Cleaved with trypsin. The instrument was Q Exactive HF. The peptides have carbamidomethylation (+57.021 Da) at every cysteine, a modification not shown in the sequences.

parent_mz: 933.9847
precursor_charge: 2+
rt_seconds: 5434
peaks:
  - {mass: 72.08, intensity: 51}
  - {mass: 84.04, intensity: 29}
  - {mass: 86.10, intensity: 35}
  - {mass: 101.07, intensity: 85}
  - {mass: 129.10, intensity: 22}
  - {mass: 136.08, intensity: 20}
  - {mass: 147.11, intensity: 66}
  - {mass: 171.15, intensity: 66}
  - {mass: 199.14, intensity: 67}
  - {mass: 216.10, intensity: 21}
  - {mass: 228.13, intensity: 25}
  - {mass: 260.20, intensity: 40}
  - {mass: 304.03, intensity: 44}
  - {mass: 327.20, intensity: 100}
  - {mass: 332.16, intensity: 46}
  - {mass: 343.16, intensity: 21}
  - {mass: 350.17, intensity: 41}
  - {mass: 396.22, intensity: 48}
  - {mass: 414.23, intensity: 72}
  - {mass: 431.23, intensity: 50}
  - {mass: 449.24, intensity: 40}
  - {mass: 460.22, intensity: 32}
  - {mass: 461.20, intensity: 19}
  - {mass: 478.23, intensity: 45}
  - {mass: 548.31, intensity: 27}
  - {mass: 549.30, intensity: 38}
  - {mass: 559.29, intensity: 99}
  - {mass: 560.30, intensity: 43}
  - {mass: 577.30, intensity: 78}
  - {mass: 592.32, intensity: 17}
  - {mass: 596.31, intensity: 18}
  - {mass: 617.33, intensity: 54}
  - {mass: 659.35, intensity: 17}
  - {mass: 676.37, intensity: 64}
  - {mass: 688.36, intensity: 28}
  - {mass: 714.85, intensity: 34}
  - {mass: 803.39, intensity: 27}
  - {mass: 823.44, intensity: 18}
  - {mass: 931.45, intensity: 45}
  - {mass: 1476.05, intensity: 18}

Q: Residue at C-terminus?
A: Lysine, symbol K.

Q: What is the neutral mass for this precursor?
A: The neutral mass is 1865.955 Da, from (m/z − 1.00728) × 2.

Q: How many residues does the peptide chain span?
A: It contains 18 residues.

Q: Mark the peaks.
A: {"y1+": 147.11, "y2+": 260.20, "y5+": 560.30, "y6+": 617.33, "y7+": 688.36, "y8+": 803.39, "y10+": 931.45, "b2+": 199.14, "b3+": 327.20, "b4+": 414.23, "b5+": 577.30, "b6+": 676.37, "b7+": 823.44, "y1-H2O+": 129.10, "b4-H2O+": 396.22, "b5-H2O+": 559.29, "a2+": 171.15, "a5+": 549.30, "QS internal": 216.10, "VQ internal": 228.13, "SYV-H2O internal": 332.16, "SYV internal": 350.17, "VQSY internal": 478.23, "imm(V)": 72.08, "imm(E-H2O)": 84.04, "imm(L/I)": 86.10, "imm(Q)": 101.07, "imm(Y)": 136.08}

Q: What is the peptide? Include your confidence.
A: VVQSYVFLGADAGGNEIK, probability 0.99